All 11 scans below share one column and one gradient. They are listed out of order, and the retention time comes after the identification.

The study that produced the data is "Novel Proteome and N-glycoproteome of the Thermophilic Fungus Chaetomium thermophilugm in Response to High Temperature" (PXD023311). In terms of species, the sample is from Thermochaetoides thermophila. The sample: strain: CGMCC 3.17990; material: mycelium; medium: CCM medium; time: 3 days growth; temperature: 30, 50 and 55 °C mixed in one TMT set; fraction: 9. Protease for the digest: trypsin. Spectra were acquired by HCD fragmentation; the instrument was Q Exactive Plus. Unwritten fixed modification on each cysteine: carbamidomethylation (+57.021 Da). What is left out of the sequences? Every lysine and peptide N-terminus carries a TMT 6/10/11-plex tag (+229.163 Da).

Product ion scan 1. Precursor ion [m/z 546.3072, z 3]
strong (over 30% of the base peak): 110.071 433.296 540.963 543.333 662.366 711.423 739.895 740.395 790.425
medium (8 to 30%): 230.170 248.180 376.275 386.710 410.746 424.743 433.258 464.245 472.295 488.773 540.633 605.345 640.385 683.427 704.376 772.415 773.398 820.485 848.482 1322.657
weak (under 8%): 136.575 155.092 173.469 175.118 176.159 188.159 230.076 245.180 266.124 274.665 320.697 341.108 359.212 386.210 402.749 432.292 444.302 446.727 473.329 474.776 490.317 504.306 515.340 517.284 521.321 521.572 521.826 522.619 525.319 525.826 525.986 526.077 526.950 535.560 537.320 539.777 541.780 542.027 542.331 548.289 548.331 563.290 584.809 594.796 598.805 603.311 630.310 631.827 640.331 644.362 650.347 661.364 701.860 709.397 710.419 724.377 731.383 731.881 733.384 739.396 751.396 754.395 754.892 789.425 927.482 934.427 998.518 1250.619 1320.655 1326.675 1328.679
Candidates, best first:
1. ELAPAHQGGNGK (prob. 0.98)
Peak identities: 110.071 (immonium H); 230.170 (cleaved tag); 359.212 (b1); 376.275 (y1); 386.710 (y6-NH3++); 424.743 (b6++); 433.296 (y2); 444.302 (a2); 472.295 (b2); 488.773 (b7++); 515.340 (a3); 517.284 (b8++); 525.319 (b3-H2O); 540.633 (precursor-NH3+++); 543.333 (b3); 640.385 (b4); 683.427 (a5); 711.423 (b5); 772.415 (y6-NH3); 820.485 (a6); 848.482 (b6)
Retention time: 9.6 min

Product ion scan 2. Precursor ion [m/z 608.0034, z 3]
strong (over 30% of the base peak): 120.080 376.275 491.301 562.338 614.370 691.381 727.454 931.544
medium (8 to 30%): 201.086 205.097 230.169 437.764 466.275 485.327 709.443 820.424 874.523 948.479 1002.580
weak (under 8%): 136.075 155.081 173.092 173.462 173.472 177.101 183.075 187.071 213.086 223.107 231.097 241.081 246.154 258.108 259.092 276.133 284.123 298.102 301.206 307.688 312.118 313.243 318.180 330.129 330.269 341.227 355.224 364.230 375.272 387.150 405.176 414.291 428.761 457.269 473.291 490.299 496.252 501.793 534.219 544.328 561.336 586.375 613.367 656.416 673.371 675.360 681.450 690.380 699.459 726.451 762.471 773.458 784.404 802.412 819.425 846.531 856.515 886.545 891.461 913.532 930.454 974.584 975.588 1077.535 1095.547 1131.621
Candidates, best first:
1. ALAEIFGAEEADK (prob. 0.99)
Peak identities: 120.080 (immonium F); 173.092 (internal AE-CO); 177.101 (internal FG-CO); 183.075 (internal AE-H2O); 187.071 (internal AD); 201.086 (internal AE); 205.097 (internal FG); 230.169 (cleaved tag); 231.097 (internal EE-CO); 241.081 (internal EE-H2O); 246.154 (y2++); 258.108 (internal GAE); 259.092 (internal EE); 276.133 (internal FGA); 301.206 (b1); 312.118 (internal AEE-H2O); 318.180 (internal IFG); 330.129 (internal AEE); 376.275 (y1); 387.150 (internal GAEE); 405.176 (internal FGAE); 414.291 (b2); 473.291 (y2-H2O); 485.327 (b3); 491.301 (y2); 544.328 (y3-H2O); 562.338 (y3); 586.375 (a4); 614.370 (b4); 673.371 (y4-H2O); 691.381 (y4); 699.459 (a5); 709.443 (b5-H2O); 727.454 (b5); 802.412 (y5-H2O); 820.424 (y5); 846.531 (a6); 856.515 (b6-H2O); 874.523 (b6); 891.461 (y6); 913.532 (b7-H2O); 931.544 (b7); 948.479 (y7); 974.584 (a8); 1002.580 (b8); 1077.535 (y8-H2O); 1095.547 (y8); 1131.621 (b9)
Retention time: 31.7 min

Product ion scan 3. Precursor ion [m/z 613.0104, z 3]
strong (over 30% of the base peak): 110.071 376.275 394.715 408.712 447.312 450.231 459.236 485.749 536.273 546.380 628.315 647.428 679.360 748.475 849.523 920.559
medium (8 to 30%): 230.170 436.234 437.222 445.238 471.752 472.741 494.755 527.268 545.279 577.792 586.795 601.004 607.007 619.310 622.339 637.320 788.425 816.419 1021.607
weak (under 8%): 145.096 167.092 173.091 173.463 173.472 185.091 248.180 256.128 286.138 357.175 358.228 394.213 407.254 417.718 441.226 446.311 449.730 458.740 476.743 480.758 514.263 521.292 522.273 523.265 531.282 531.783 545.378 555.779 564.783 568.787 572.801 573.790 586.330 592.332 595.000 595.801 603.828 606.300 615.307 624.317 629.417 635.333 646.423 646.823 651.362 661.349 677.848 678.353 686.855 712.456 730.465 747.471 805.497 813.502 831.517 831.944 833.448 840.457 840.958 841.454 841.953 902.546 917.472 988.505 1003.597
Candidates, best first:
1. QYTGHTATTTVAK (prob. 0.99)
Peak identities: 110.071 (immonium H); 145.096 (internal TA-CO); 173.091 (internal TA); 230.170 (cleaved tag); 358.228 (b1); 376.275 (y1); 408.712 (b5++); 447.312 (y2); 450.231 (b6-H2O++); 459.236 (b6++); 485.749 (b7-H2O++); 494.755 (b7++); 521.292 (b2); 536.273 (b8-H2O++); 545.279 (b8++); 546.380 (y3); 586.795 (b9-H2O++); 595.801 (b9++); 607.007 (precursor-H2O+++); 622.339 (b3); 629.417 (y4-H2O); 637.320 (b10-H2O++); 647.428 (y4); 651.362 (a4); 661.349 (b4-H2O); 679.360 (b4); 686.855 (b11-H2O++); 730.465 (y5-H2O); 748.475 (y5); 788.425 (a5); 816.419 (b5); 831.517 (y6-H2O); 849.523 (y6); 902.546 (y7-H2O); 917.472 (b6); 920.559 (y7); 988.505 (b7); 1003.597 (y8-H2O); 1021.607 (y8)
Retention time: 10.3 min

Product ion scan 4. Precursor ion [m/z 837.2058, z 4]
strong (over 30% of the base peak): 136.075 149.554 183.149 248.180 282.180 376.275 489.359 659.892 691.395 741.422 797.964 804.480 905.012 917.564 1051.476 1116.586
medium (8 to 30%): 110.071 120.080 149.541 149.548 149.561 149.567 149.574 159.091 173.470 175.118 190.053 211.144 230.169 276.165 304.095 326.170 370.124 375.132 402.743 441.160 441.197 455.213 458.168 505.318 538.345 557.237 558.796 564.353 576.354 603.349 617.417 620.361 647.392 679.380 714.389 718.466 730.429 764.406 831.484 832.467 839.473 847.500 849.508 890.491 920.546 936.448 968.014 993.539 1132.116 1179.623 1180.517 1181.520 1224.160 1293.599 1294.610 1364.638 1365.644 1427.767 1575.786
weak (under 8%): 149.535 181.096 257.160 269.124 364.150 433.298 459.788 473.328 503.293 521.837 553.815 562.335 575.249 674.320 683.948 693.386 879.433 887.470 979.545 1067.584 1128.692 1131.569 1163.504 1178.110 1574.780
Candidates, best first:
1. EKNFEVLYLVDPIDEYAMTQLK (prob. 0.90)
Peak identities: 120.080 (immonium F); 136.075 (immonium Y); 230.169 (cleaved tag); 326.170 (internal DPI); 364.150 (internal EYA); 376.275 (y1); 441.197 (internal DPID); 455.213 (internal PIDE); 489.359 (y2); 553.815 (b5++); 603.349 (b6++); 617.417 (y3); 659.892 (b7++); 718.466 (y4); 741.422 (b8++); 797.964 (b9++); 847.500 (b10++); 849.508 (y5); 905.012 (b11++); 920.546 (y6); 1067.584 (b14++); 1132.116 (b15++)
Retention time: 34.9 min

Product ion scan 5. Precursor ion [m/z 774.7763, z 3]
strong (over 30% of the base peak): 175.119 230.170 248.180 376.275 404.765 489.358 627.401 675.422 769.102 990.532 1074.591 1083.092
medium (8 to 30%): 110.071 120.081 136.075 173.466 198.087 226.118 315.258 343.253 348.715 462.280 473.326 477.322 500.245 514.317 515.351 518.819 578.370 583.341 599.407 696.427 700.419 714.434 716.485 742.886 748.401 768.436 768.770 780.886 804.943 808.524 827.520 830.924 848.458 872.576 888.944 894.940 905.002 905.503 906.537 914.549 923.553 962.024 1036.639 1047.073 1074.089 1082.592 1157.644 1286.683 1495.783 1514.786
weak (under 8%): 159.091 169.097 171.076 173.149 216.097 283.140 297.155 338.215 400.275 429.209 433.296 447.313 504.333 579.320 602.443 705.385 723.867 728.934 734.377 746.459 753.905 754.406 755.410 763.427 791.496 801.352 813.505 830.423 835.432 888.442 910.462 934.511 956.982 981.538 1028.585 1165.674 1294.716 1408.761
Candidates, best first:
1. LGNISLSNEELDYLKR (prob. 0.90)
Peak identities: 136.075 (immonium Y); 175.119 (y1); 230.170 (cleaved tag); 315.258 (a1); 343.253 (b1); 400.275 (b2); 404.765 (y4++); 462.280 (y5++); 514.317 (b3); 515.351 (y2-NH3); 518.819 (y6++); 583.341 (y7++); 599.407 (a4); 627.401 (b4); 696.427 (b5-H2O); 714.434 (b5); 748.401 (y10++); 768.770 (precursor-H2O+++); 769.102 (precursor-NH3+++); 791.496 (y4-NH3); 804.943 (y11++); 808.524 (y4); 827.520 (b6); 848.458 (y12++); 905.002 (y13++); 905.503 (y13++ M+1); 914.549 (b7); 923.553 (y5); 962.024 (y14++); 990.532 (y15++); 1028.585 (b8); 1036.639 (y6); 1074.591 (b15++); 1157.644 (b9); 1165.674 (y7); 1286.683 (b10); 1294.716 (y8); 1408.761 (y9); 1495.783 (y10); 1514.786 (b12)
Retention time: 27.8 min

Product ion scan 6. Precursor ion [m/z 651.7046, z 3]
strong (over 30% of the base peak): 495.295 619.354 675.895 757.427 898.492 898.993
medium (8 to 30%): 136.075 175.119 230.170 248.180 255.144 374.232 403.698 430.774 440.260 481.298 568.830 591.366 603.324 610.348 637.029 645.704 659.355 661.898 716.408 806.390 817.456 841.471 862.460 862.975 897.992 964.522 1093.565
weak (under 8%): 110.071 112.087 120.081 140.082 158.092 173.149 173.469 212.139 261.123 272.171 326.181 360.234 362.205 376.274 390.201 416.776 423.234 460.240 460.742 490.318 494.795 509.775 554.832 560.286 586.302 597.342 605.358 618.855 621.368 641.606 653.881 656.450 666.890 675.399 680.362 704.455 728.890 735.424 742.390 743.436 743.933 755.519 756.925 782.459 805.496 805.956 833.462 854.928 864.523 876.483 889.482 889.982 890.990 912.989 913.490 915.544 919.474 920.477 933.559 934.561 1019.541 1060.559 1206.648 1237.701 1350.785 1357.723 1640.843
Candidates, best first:
1. CKLEFTIYPAPR (prob. 0.99)
Peak identities: 112.087 (immonium R-NH3); 120.081 (immonium F); 136.075 (immonium Y); 158.092 (y1-NH3); 175.119 (y1); 230.170 (cleaved tag); 255.144 (y2-NH3); 261.123 (internal YP); 272.171 (y2); 326.181 (y3-NH3); 362.205 (a1); 374.232 (b2++); 390.201 (b1); 423.234 (y4-NH3); 430.774 (b3++); 440.260 (y4); 495.295 (b4++); 568.830 (b5++); 586.302 (y5-NH3); 603.324 (y5); 610.348 (b6-H2O++); 619.354 (b6++); 645.704 (precursor-H2O+++); 666.890 (b7-H2O++); 675.895 (b7++); 716.408 (y6); 757.427 (b8++); 782.459 (y11++); 805.956 (b9++); 817.456 (y7); 841.471 (b10++); 964.522 (y8); 1093.565 (y9); 1206.648 (y10); 1237.701 (b6); 1350.785 (b7)
Probable co-eluting peptide: QSDVM(+15.99)IVAGTLTNK/3 at m/z 651.03, with 376.274 (y1); 490.318 (y2); 560.286 (b3); 591.366 (y3); 659.355 (b4); 805.496 (y5); 806.390 (b5); 919.474 (b6); 933.559 (y7)
Retention time: 24.2 min

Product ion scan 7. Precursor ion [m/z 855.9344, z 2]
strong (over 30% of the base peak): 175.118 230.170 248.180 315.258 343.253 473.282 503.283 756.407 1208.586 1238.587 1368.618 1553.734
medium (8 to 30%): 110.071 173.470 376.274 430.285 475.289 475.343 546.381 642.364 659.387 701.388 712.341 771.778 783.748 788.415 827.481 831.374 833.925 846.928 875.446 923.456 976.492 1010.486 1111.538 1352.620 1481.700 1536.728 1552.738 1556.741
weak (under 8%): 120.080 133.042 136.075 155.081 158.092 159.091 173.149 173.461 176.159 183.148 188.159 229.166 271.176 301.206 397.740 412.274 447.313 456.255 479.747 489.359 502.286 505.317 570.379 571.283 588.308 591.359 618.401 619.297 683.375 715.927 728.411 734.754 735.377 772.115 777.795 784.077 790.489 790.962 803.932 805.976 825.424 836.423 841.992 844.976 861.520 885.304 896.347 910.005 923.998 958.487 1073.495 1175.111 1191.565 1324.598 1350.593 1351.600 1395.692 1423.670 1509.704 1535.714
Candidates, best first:
1. ICPTSSTFDNAIR (prob. 0.99)
Peak identities: 120.080 (immonium F); 133.042 (immonium C(cam)); 158.092 (y1-NH3); 175.118 (y1); 230.170 (cleaved tag); 271.176 (y2-NH3); 315.258 (a1); 343.253 (b1); 456.255 (y4-NH3); 473.282 (y4); 475.289 (a2); 503.283 (b2); 571.283 (y5-NH3); 588.308 (y5); 683.375 (b4-H2O); 701.388 (b4); 735.377 (y6); 788.415 (b5); 836.423 (y7); 846.928 (precursor-H2O++); 875.446 (b6); 923.456 (y8); 958.487 (b7-H2O); 976.492 (b7); 1010.486 (y9); 1111.538 (y10); 1191.565 (y11-NH3); 1208.586 (y11); 1238.587 (b9); 1351.600 (y12-NH3); 1352.620 (b10); 1368.618 (y12); 1423.670 (b11)
Retention time: 21.2 min

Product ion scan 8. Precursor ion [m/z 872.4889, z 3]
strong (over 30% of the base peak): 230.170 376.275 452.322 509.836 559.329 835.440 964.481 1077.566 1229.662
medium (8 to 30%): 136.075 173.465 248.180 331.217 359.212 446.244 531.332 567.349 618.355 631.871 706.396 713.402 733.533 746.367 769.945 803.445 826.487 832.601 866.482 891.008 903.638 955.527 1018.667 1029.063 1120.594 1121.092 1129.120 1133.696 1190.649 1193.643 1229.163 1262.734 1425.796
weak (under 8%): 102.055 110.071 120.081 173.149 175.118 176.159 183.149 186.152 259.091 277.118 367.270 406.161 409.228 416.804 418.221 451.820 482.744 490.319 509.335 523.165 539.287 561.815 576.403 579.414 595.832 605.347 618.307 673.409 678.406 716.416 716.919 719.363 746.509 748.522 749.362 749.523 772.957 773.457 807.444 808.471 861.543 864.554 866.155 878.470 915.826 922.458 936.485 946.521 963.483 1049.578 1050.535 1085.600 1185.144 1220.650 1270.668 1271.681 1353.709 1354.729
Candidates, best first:
1. ESLFEELLYEDDAVKK (prob. 0.90)
Peak identities: 102.055 (immonium E); 120.081 (immonium F); 136.075 (immonium Y); 230.170 (cleaved tag); 259.091 (internal EE); 277.118 (internal FE); 331.217 (a1); 359.212 (b1); 367.270 (y2++); 376.275 (y1); 406.161 (internal FEE); 416.804 (y3++); 446.244 (b2); 452.322 (y4++); 509.836 (y5++); 523.165 (internal YEDD); 531.332 (a3); 559.329 (b3); 567.349 (y6++); 631.871 (y7++); 678.406 (a4); 706.396 (b4); 713.402 (y8++); 733.533 (y2); 769.945 (y9++); 807.444 (a5); 826.487 (y10++); 832.601 (y3); 835.440 (b5); 866.482 (precursor-H2O+++); 891.008 (y11++); 903.638 (y4); 936.485 (a6); 946.521 (y12-H2O++); 955.527 (y12++); 964.481 (b6); 1018.667 (y5); 1029.063 (y13++); 1077.566 (b7); 1085.600 (y14++); 1120.594 (b15++); 1121.092 (b15++ M+1); 1129.120 (y15++); 1133.696 (y6); 1190.649 (b8); 1262.734 (y7); 1353.709 (b9); 1425.796 (y8)
Retention time: 32.9 min

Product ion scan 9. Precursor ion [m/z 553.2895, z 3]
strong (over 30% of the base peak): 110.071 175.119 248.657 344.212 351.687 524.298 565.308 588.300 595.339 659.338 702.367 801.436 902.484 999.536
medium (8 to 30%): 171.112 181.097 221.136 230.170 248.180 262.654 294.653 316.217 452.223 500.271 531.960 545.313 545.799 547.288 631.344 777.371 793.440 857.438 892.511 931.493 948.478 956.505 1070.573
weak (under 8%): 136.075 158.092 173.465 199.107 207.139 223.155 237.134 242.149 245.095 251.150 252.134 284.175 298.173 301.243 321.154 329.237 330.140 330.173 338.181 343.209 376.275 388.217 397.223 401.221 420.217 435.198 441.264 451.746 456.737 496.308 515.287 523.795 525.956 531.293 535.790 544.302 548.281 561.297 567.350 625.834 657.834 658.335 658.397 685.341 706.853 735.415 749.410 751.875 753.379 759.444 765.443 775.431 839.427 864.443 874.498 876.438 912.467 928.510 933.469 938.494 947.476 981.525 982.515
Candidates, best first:
1. NPM(+15.99)APTVHLNYR (prob. 0.90)
Peak identities: 110.071 (immonium H); 136.075 (immonium Y); 158.092 (y1-NH3); 171.112 (internal PT-CO); 175.119 (y1); 181.097 (internal PT-H2O); 199.107 (internal PT); 223.155 (internal HL-CO); 230.170 (cleaved tag); 237.134 (internal VH); 245.095 (internal PM(+15.99)); 251.150 (internal HL); 298.173 (internal PTV); 316.217 (a1); 321.154 (y2-NH3); 338.181 (y2); 344.212 (b1); 351.687 (y5++); 401.221 (y6++); 435.198 (y3-NH3); 441.264 (b2); 451.746 (y7++); 452.223 (y3); 500.271 (y8++); 524.298 (b3-CH4SO); 531.960 (precursor-CH4SO+++); 535.790 (y9++); 547.288 (b8++); 548.281 (y4-NH3); 565.308 (y4); 588.300 (b3); 595.339 (b4-CH4SO); 625.834 (y11-CH4SO++); 631.344 (a4); 657.834 (y11++); 658.335 (y11++ M+1); 659.338 (b4); 685.341 (y5-NH3); 702.367 (y5); 793.440 (b6-CH4SO); 801.436 (y6); 839.427 (b6-H2O); 857.438 (b6); 892.511 (b7-CH4SO); 902.484 (y7); 928.510 (a7); 938.494 (b7-H2O); 956.505 (b7); 981.525 (y8-H2O); 982.515 (y8-NH3); 999.536 (y8); 1070.573 (y9)
Retention time: 14.4 min

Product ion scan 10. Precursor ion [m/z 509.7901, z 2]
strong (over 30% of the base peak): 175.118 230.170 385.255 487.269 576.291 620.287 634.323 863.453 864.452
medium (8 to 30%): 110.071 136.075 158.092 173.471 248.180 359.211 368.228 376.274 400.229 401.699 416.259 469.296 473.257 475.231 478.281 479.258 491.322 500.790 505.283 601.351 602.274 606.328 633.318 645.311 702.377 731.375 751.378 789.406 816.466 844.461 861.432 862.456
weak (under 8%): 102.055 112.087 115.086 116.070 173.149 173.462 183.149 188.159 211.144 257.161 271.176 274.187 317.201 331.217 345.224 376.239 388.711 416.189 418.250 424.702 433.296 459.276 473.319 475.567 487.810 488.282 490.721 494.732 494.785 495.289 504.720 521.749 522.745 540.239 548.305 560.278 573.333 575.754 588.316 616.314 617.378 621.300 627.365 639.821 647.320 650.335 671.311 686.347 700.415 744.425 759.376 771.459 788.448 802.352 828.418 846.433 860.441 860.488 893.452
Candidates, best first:
1. STSEPIR (prob. 0.95)
Peak identities: 102.055 (immonium E); 112.087 (immonium R-NH3); 158.092 (y1-NH3); 175.118 (y1); 230.170 (cleaved tag); 271.176 (y2-NH3); 317.201 (b1); 368.228 (y3-NH3); 385.255 (y3); 418.250 (b2); 487.269 (b3-H2O); 505.283 (b3); 606.328 (a4); 616.314 (b4-H2O); 634.323 (b4); 702.377 (y6); 731.375 (b5); 816.466 (a6); 844.461 (b6)
Probable co-eluting peptide: TAAQVAAQPSNSR/3 at m/z 510.61, with 560.278 (y5); 601.351 (b4); 700.415 (b5); 759.376 (y7); 771.459 (b6)
Retention time: 8.3 min

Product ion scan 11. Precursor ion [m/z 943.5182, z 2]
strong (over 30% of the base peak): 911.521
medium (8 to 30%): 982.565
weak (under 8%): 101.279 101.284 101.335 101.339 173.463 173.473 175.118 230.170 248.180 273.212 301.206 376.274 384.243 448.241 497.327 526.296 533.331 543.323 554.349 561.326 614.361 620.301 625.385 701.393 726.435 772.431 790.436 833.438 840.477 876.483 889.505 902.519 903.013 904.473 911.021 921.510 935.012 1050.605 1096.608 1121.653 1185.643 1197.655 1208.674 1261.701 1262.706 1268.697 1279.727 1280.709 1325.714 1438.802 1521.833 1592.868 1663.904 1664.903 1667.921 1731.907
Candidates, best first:
1. AM(+15.99)LGATNPLASAPGTIR (prob. 0.99)
Peak identities: 175.118 (y1); 230.170 (cleaved tag); 273.212 (a1); 301.206 (b1); 384.243 (b2-CH4SO); 448.241 (b2); 497.327 (b3-CH4SO); 526.296 (y5-NH3); 533.331 (a3); 543.323 (y5); 554.349 (b4-CH4SO); 561.326 (b3); 614.361 (y6); 625.385 (b5-CH4SO); 701.393 (y7); 726.435 (b6-CH4SO); 772.431 (y8); 790.436 (b6); 840.477 (b7-CH4SO); 876.483 (a7); 904.473 (b7); 911.521 (precursor-CH4SO++); 935.012 (precursor-NH3++); 982.565 (y10); 1050.605 (b9-CH4SO); 1096.608 (y11); 1121.653 (b10-CH4SO); 1185.643 (b10); 1197.655 (y12); 1208.674 (b11-CH4SO); 1268.697 (y13); 1325.714 (y14); 1438.802 (y15); 1521.833 (y16-CH4SO)
Retention time: 21.7 min